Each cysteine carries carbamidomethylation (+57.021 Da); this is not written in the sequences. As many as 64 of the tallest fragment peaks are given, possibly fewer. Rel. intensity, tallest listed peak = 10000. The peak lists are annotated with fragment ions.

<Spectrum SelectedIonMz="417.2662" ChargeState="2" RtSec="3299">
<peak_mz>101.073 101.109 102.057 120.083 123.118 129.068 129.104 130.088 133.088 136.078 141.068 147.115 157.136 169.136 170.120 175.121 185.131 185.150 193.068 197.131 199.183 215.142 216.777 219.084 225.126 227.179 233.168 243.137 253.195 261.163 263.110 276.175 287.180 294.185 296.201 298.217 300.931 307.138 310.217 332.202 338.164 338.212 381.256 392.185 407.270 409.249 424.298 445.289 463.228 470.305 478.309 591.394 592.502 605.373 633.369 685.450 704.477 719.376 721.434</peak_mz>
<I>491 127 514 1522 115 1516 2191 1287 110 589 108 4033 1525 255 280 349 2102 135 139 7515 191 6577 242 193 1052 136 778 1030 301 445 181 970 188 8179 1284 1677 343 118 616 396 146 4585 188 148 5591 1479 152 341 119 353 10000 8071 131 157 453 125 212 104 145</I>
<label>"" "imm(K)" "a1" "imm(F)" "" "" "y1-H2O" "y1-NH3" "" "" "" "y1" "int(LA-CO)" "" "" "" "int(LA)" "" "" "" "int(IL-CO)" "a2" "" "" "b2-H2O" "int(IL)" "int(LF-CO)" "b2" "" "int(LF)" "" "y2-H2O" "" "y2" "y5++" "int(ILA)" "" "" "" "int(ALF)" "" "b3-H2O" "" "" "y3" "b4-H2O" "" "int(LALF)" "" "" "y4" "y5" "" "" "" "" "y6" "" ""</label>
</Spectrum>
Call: EILALFK (98%)
Modifications: none
Chemical formula: C41H68N8O10
Error: +14.4 ppm
Explained intensity: 81%
Observed mass: 832.518 Da

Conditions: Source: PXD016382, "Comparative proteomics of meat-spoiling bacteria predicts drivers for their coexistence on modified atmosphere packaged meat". The sample: material: bacterial cells; medium: meat simulation medium; time: exponential growth phase. The digest was prepared with trypsin. Data were collected with HCD fragmentation on Q Exactive HF-X.